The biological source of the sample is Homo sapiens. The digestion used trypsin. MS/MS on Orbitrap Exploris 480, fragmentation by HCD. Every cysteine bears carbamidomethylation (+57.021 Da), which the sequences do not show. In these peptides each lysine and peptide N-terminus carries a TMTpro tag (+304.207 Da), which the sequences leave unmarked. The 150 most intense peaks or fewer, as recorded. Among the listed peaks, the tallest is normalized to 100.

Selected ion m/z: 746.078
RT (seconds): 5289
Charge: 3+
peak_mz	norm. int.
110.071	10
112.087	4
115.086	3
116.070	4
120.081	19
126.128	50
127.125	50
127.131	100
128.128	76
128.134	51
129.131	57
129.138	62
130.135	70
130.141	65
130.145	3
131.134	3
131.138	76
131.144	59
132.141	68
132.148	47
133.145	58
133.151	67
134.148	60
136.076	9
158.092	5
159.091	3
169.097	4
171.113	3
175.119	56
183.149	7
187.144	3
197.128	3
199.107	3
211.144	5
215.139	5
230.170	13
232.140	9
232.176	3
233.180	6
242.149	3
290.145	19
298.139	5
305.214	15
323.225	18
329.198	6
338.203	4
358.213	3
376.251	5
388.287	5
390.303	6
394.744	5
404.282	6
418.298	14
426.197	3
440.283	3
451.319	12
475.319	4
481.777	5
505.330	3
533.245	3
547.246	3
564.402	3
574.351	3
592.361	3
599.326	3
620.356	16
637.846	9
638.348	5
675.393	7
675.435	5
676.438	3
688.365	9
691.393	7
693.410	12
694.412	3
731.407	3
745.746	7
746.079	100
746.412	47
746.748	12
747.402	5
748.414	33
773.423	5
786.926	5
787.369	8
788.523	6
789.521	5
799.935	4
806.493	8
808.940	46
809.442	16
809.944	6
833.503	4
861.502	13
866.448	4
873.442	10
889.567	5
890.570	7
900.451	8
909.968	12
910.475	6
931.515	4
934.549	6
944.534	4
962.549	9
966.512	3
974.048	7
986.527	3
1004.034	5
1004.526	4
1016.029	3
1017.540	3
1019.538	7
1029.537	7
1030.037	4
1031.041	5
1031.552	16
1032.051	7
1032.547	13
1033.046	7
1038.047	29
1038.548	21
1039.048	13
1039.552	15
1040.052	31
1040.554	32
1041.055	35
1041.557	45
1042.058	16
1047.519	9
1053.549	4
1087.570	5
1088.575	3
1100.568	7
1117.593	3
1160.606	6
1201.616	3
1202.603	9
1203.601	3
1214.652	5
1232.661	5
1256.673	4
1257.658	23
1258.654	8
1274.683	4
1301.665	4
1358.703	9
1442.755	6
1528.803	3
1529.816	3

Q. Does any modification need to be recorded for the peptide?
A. No.

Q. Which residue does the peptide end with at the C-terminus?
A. Arginine [R].

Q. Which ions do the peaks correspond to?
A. 175.119 y1, 290.145 y2, 547.246 y4, 1274.683 y10, 637.846 y10 2+, 688.365 y11 2+, 773.423 y13 2+, 808.940 y14 2+, 866.448 y15 2+, 909.968 y16 2+, 418.298 b1, 505.330 b2, 620.356 b3, 691.393 b4, 748.414 b5, 861.502 b6, 962.549 b7, 974.048 b15 2+, 1031.552 b16 2+, 158.092 y1-NH3, 787.369 y6-NH3, 900.451 y7-NH3, 1047.519 y8-NH3, 1160.606 y9-NH3, 1256.673 y10-H2O, 1257.658 y10-NH3, 1358.703 y11-NH3, 1528.803 y13-NH3, 799.935 y14-H2O 2+, 944.534 b7-H2O, 390.303 a1, 592.361 a3, 833.503 a6, 934.549 a7, 746.079 precursor 3+, 171.113 int GI, 183.149 int PL-CO, 187.144 int IT-CO, 197.128 int IT-H2O, 199.107 int TP, 211.144 int PL, 215.139 int IT, 242.149 int AGI, 358.213 int PLF, 112.087 immonium R-NH3, 120.081 immonium F, 305.214 whole tag, 126.128 reporter, 127.125 reporter, 127.131 reporter, 128.128 reporter, 128.134 reporter, 129.131 reporter, 129.138 reporter, 130.135 reporter, 130.141 reporter, 130.145 reporter, 131.134 reporter, 131.138 reporter, 131.144 reporter, 132.141 reporter, 132.148 reporter, 133.145 reporter, 133.151 reporter, 134.148 reporter, 638.348 y10 2+ iso1, 746.412 precursor 3+ iso1, 746.748 precursor 3+ iso2, 809.442 y14 2+ iso1, 809.944 y14 2+ iso2, 910.475 y16 2+ iso1, 1032.051 b16 2+ iso1, 1032.547 b16 2+ iso2, 1033.046 b16 2+ iso3, 1258.654 y10-NH3 iso1, 1529.816 y13-NH3 iso1

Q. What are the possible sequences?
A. LSDAGITPLFLTRQEDR - 0.99

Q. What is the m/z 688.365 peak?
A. The peak at m/z 688.365 comes from y11 2+, that is, the last 11 residues (TPLFLTRQEDR), charge 2+.